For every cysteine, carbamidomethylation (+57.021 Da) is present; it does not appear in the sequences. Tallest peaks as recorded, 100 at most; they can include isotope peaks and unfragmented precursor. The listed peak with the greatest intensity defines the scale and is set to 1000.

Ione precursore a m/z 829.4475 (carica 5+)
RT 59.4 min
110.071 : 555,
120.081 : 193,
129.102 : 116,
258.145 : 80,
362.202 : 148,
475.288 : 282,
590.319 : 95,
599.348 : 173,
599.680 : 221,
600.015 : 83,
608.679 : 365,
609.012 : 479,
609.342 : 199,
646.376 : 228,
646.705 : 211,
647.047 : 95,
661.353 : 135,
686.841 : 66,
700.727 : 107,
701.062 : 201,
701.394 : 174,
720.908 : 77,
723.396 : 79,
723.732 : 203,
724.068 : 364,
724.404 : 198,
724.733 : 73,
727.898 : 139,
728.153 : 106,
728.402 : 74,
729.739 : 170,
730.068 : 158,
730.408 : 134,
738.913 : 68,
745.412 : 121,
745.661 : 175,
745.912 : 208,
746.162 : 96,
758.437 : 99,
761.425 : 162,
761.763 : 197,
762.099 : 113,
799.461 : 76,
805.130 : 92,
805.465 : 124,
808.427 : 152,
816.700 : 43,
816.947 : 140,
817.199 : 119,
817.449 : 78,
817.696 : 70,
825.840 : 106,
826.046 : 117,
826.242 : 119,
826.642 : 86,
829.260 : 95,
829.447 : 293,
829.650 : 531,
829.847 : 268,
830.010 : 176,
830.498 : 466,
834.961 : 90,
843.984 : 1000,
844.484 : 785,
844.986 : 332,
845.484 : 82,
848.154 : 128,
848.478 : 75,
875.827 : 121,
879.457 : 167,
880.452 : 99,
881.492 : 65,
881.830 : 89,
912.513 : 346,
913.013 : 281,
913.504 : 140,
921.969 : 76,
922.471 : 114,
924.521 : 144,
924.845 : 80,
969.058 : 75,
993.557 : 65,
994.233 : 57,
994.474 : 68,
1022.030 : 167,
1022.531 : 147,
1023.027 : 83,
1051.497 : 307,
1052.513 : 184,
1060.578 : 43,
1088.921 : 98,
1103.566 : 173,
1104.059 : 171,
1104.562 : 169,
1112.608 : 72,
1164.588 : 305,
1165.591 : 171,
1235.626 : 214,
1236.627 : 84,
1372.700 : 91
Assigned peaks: 362.202 y3, 475.288 y4, 590.319 y5, 661.353 y6, 808.427 y7, 879.457 y8, 994.474 y9, 1051.497 y10, 1164.588 y11, 1235.626 y12, 1372.700 y13, 686.841 y13++, 921.969 y17++, 1022.030 y19++, 1103.566 y20++, 843.984 b15++, 912.513 b16++, 608.679 b16+++, 969.058 b17++, 646.376 b17+++, 700.727 b18+++, 729.739 b19+++, 805.130 b21+++, 881.492 b23+++, 993.557 b26+++, 129.102 y1-H2O, 258.145 y2-NH3, 799.461 b14-H2O++, 825.840 precursor-NH3^5, 110.071 Imm-H, 120.081 Imm-F, 609.012 b16+++ iso1, 609.342 b16+++ iso2, 646.705 b17+++ iso1, 701.062 b18+++ iso1, 701.394 b18+++ iso2, 730.068 b19+++ iso1, 730.408 b19+++ iso2, 805.465 b21+++ iso1, 826.046 precursor-NH3^5 iso1, 826.242 precursor-NH3^5 iso2, 844.484 b15++ iso1, 844.986 b15++ iso2, 845.484 b15++ iso3, 880.452 y8 iso1, 881.830 b23+++ iso1, 913.013 b16++ iso1, 922.471 y17++ iso1, 1022.531 y19++ iso1, 1023.027 y19++ iso2, 1104.059 y20++ iso1, 1104.562 y20++ iso2, 1165.591 y11 iso1, 1236.627 y12 iso1
Best match: RKYESVLQLGRALTAHLYSLLQTQHALGDAFADLSQK isolated at M+1
Conf.: 0.90
Mods: none
Calculated monoisotopic mass: 4141.2073 Da
Protein's organism: Homo sapiens
Observed mass: 4142.201 Da (M+1 peak)
Order not fixed by the main ion series: R1-A15, Q22-T23, S35-K37

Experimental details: This one is from Homo sapiens. Peptides were produced with trypsin as the protease. Ions fragmented via HCD.